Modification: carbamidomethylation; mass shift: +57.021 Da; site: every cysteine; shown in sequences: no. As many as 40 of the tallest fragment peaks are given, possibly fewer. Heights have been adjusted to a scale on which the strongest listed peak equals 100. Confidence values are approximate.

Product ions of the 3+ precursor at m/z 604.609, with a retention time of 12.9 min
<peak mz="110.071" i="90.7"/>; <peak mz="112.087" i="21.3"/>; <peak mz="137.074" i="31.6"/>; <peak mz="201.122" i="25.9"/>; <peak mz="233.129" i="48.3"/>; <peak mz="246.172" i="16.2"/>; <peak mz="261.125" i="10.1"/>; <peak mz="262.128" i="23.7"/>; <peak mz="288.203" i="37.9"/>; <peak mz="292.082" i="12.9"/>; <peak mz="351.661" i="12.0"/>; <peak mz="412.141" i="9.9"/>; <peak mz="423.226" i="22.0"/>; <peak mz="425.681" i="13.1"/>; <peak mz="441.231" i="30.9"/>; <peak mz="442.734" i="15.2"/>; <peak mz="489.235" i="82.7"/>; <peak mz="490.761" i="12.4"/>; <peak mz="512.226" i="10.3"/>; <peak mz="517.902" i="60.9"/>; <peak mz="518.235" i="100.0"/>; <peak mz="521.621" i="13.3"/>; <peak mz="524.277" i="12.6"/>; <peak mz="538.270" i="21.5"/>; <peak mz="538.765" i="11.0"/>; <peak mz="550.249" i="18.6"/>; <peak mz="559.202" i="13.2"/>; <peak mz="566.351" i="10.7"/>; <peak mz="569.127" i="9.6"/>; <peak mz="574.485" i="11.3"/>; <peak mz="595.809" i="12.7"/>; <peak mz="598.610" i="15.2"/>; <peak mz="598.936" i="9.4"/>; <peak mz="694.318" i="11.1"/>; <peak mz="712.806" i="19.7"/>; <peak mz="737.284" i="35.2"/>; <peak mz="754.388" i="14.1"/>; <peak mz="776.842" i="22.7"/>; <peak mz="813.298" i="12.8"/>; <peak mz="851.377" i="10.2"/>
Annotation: y6 = 737.284; y13^3 = 517.902; b2 = 261.125; b9^2 = 538.270; a2 = 233.129; precursor-H2O^3 = 598.610; precursor-NH3^3 = 598.936; imm. H = 110.071; imm. R-NH3 = 112.087; y13^3 13C = 518.235
Sequences that fit:
1. YPHDVVNHLSCDEAR - 60%

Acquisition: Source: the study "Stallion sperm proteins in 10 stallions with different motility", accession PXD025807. The origin of the sample is Equus caballus. Sample conditions: material: spermatozoa; method: reversed-phase UHPLC, positive ESI, Q-TOF, auto MS/MS, label-free. Digest: trypsin. Acquired with CID fragmentation.